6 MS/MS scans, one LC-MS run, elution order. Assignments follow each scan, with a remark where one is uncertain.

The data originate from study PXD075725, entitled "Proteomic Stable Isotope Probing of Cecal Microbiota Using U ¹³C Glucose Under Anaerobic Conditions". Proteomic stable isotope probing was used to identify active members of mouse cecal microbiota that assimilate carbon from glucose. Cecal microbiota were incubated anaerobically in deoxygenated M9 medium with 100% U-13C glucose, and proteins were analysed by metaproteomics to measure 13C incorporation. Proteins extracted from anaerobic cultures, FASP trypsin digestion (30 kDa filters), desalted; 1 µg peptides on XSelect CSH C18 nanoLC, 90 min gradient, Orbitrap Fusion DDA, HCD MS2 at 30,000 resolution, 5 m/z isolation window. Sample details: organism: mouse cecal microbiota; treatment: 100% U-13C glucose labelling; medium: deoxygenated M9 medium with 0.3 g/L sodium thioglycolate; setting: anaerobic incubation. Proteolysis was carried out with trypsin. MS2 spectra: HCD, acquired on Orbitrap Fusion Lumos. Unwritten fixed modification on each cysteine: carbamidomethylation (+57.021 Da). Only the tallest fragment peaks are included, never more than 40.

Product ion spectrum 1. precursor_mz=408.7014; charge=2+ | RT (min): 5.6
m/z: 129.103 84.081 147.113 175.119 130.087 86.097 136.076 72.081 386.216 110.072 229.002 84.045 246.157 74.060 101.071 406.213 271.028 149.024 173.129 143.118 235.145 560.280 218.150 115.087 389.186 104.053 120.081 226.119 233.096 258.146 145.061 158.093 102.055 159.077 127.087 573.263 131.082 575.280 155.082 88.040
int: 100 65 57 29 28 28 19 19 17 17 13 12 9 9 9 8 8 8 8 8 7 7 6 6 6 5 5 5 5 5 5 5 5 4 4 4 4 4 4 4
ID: SGSAQPNR
Chance of being right: 0.85
Runners-up: another sequence or form (0.15)
Precursor mass error: -0.4 ppm | Share of listed intensity explained: 13% | Observed mass: 815.388 Da
Fragment ions: 84.045 Q-17 immonium; 101.071 Q immonium; 145.061 b2; 158.093 y1-17; 175.119 y1; 386.216 y3

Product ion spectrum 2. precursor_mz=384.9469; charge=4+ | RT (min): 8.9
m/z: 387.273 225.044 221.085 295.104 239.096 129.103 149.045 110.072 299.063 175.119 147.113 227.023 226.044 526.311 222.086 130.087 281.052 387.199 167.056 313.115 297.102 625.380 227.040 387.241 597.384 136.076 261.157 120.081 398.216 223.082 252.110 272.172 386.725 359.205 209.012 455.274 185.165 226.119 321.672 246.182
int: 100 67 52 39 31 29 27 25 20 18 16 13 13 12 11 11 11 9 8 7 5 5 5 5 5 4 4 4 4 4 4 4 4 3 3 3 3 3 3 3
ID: KEEGGRHTPFHNK
Chance of being right: 0.90
Precursor mass error: -0.5 ppm | Share of listed intensity explained: 16% | Observed mass: 1535.758 Da
Fragment ions: 110.072 H immonium; 120.081 F immonium; 129.103 y1-18; 130.087 y1-17; 147.113 y1; 261.157 y2; 321.672 y5^2+; 398.216 y3

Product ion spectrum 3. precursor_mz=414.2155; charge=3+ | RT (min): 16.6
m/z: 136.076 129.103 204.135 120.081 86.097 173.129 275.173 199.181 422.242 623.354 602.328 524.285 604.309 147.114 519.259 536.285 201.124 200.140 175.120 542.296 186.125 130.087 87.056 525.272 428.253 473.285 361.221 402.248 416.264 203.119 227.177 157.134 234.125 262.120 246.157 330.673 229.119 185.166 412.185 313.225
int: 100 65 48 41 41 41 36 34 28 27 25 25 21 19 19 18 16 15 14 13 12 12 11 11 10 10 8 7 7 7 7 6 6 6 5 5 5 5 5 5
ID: AKIDNYNFAGK
Chance of being right: 0.99
Precursor mass error: -0.1 ppm | Share of listed intensity explained: 71% | Observed mass: 1239.625 Da
Fragment ions: 86.097 L/I immonium; 87.056 N immonium; 120.081 F immonium; 129.103 y1-18; 130.087 y1-17; 136.076 Y immonium; 147.114 y1; 186.125 y2-18; 200.140 b2; 201.124 internal ID-28; 204.135 y2; 229.119 internal ID; 234.125 internal NF-28; 262.120 internal NF; 275.173 y3; 313.225 b3; 422.242 y4; 428.253 b4; 519.259 b9^2+; 524.285 b5-18; 525.272 b5-17; 536.285 y5; 542.296 b5

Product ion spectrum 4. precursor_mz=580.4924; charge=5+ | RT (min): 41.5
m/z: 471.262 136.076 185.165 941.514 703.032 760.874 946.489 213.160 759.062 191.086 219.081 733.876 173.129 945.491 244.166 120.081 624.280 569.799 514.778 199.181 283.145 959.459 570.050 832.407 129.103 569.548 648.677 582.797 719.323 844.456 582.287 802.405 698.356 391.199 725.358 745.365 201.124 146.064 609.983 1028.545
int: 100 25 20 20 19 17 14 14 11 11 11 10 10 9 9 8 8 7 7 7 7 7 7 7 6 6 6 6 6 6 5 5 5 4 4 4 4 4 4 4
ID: GAYFANPAYVQIHPTCIPVHGDKQSK
Chance of being right: 0.60
Runners-up: another sequence or form (0.40)
Observed mass: 2897.426 Da
Fragment ions: 120.081 F immonium; 129.103 y1-18; 136.076 Y immonium; 391.199 y7-18^2+; 624.280 b6; 648.677 y17^3+; 703.032 y18^3+; 725.358 y13-17^2+; 733.876 y13^2+; 759.062 y20^3+; 802.405 y14^2+

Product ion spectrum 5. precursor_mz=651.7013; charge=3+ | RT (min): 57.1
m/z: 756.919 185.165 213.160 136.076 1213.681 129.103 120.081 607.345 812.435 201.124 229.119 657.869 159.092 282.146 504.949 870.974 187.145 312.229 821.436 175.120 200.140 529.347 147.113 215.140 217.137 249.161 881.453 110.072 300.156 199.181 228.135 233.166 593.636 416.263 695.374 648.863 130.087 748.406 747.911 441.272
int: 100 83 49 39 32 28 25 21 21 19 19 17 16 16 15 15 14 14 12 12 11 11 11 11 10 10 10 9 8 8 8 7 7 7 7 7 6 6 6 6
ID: VIVEPTTPDETLEILKR
Chance of being right: 0.90
Precursor mass error: -0.5 ppm | Share of listed intensity explained: 68% | Observed mass: 1952.082 Da
Fragment ions: 175.120 y1; 185.165 a2; 187.145 internal TL-28; 200.140 y3-17^2+; 201.124 internal VE-28; 213.160 b2; 215.140 internal TL; 229.119 internal VE; 282.146 internal PTT-18; 300.156 internal PTT; 312.229 b3; 441.272 b4; 607.345 y10^2+; 648.863 y11-18^2+; 657.869 y11^2+; 747.911 y13-18^2+; 748.406 y13-17^2+; 756.919 y13^2+; 812.435 y14-18^2+; 821.436 y14^2+; 870.974 y15^2+; 1213.681 y10

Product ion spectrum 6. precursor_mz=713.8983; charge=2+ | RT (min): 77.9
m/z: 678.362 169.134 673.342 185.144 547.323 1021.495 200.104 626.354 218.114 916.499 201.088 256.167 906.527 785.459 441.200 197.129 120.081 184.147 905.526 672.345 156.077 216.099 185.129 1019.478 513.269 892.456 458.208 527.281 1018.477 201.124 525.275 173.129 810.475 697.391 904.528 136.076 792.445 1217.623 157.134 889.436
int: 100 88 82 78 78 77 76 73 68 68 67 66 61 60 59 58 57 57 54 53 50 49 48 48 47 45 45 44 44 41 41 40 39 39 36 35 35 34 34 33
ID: IAAVEAAIAALSQQA
Chance of being right: 0.90
Precursor mass error: -0.5 ppm | Share of listed intensity explained: 21% | Observed mass: 1425.782 Da
Fragment ions: 157.134 a2; 185.129 b2; 200.104 y2-18; 201.088 y2-17; 218.114 y2; 256.167 b3; 626.354 b7; 810.475 b9